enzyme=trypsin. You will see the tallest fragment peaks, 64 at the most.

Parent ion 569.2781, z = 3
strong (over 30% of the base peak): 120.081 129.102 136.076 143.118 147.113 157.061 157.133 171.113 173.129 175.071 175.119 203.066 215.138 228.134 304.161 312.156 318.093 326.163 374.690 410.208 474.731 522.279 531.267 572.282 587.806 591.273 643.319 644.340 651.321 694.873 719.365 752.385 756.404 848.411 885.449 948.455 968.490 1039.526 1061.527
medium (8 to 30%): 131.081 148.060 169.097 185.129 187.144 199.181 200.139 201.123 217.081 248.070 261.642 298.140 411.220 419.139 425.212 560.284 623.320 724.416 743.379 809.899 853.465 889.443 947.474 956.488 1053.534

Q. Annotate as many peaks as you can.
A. 175.12 y_1+, 304.16 y_2+, 591.27 y_5+, 719.37 y_6+, 848.41 y_7+, 947.47 y_8+, 1061.53 y_9+, 531.27 y_9++, 587.81 y_10++, 694.87 y_12++, 752.39 y_13++, 809.90 y_14++, 203.07 b_2+, 318.09 b_3+, 419.14 b_4+, 743.38 y_13-H2O++, 175.07 a_2+

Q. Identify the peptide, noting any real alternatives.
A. SDDTLLNVEKGTEER, 0.99

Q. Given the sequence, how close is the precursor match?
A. The computed m/z is 569.2795; the error is therefore -2.4 ppm.